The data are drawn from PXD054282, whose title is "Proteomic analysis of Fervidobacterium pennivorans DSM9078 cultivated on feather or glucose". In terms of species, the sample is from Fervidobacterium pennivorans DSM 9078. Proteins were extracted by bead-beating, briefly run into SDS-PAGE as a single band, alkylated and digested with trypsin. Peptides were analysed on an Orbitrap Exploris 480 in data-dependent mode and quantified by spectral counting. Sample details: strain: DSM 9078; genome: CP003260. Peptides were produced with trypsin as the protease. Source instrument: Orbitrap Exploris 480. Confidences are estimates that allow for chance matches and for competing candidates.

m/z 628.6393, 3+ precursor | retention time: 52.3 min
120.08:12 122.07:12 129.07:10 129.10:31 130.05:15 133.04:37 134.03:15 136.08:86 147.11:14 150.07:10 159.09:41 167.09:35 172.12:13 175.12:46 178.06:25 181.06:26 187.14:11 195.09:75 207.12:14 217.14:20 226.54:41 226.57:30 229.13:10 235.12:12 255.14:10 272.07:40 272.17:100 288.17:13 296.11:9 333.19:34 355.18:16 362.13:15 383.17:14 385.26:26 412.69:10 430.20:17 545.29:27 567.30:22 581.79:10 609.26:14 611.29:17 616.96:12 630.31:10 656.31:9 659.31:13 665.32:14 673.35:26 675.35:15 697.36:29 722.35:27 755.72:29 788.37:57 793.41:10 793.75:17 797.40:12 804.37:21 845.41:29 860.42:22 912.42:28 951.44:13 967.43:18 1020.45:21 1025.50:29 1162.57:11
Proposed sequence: GHGEDILHLDETPHWK (99%)
Theoretical neutral mass: 1882.8962 Da | Precursor error: -0.1 ppm | Share of listed intensity explained: 29% | Bond coverage: 9 of 15 | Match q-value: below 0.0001 | Protein's organism: Fervidobacterium pennivorans | Neutral mass: 1882.896 Da | Order taken from the database: G1-H2, G3-I6, E11-T12, P13-H14
Peaks accounted for: 129.10 y(1)-H2O, 147.11 y(1), 159.09 immonium W, 167.09 a(2), 195.09 b(2), 333.19 y(2), 430.20 b(8)++, 567.30 y(4), 581.79 y(9)++, 609.26 b(6), 659.31 b(12)++, 722.35 b(7), 797.40 y(6), 845.41 y(14)++, 912.42 y(7), 1025.50 y(8), 1162.57 y(9)